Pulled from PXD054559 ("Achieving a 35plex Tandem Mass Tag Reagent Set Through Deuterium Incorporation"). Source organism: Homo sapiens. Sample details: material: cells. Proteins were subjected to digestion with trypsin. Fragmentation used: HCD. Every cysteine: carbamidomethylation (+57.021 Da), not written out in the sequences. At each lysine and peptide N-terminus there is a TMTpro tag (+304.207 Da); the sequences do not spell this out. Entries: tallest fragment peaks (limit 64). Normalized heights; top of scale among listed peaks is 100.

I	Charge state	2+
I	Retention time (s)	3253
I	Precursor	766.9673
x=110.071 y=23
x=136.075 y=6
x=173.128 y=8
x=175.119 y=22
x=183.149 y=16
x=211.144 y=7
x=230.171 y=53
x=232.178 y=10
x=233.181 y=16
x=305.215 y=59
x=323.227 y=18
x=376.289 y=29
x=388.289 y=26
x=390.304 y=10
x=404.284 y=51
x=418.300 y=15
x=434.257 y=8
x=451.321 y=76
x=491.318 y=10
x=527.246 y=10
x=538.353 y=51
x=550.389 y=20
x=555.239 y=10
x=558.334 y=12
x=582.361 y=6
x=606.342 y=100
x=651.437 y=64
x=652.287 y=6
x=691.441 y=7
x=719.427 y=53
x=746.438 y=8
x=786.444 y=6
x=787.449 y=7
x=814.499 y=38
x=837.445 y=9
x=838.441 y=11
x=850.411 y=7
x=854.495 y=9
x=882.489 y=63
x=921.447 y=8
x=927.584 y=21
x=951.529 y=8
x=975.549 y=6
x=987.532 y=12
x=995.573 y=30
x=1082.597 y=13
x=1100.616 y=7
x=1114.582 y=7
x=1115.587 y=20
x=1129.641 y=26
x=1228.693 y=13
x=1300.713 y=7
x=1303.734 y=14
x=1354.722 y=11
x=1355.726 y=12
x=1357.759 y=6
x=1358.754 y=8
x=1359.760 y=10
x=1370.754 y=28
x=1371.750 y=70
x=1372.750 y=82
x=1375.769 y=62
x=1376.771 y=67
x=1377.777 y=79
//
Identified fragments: 451.321 (y(1) +K); 538.353 (y(2) +S); 651.437 (y(3) +L); 814.499 (y(4) +Y); 927.584 (y(5) +I); 1129.641 (y(7) +SD); 404.284 (b(1) +V); 491.318 (b(2) +S); 606.342 (b(3) +D); 719.427 (b(4) +I); 882.489 (b(5) +Y); 995.573 (b(6) +L); 1082.597 (b(7) +S); 376.289 (a(1)); 854.495 (a(5)); 136.075 (Imm-Y); 305.215 (intact tag)
Proposed sequence: VSDIYLSK
Probability: 90%
Modifications: only the fixed ones | Calculated mass: 1531.9107 Da | Precursor error: +6.1 ppm | Share of listed intensity explained: 44% | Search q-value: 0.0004 | Taxon: Homo sapiens | Observed mass: 1531.920 Da